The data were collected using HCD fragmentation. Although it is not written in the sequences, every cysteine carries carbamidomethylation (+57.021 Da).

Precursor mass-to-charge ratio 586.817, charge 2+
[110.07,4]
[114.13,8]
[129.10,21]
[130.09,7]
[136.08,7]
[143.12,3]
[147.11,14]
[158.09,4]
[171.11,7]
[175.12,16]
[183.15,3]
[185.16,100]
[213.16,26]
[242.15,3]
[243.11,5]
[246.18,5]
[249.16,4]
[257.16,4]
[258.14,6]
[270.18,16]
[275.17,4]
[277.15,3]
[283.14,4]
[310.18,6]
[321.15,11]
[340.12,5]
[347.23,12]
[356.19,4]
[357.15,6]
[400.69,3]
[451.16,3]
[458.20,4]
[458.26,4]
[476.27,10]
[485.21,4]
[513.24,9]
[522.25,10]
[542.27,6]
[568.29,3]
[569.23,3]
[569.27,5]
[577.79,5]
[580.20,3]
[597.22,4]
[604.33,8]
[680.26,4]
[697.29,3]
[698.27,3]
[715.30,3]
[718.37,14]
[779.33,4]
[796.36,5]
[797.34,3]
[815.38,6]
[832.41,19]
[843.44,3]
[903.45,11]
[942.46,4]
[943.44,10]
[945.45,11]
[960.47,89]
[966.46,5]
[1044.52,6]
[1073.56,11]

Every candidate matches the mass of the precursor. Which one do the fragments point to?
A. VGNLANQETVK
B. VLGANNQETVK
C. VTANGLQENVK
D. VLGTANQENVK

B
b and y ions that find a matching peak: 7 for A, 12 for B, 3 for C and 7 for D.

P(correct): 99%
Ions assigned: [(185.16, "a2"), (960.47, "y9"), (213.16, "b2"), (129.10, "y1-H2O"), (832.41, "y7"), (270.18, "b3"), (147.11, "y1"), (718.37, "y6"), (347.23, "y3"), (1073.56, "y10"), (903.45, "y8"), (476.27, "y4"), (943.44, "y9-NH3"), (604.33, "y5"), (130.09, "y1-NH3"), (171.11, "int. LG"), (357.15, "int. NNQ"), (815.38, "y7-NH3"), (243.11, "int. NQ"), (246.18, "y2"), (942.46, "y9-H2O"), (458.26, "y4-H2O"), (356.19, "int. LGAN"), (143.12, "int. LG-CO"), (242.15, "int. LGA")]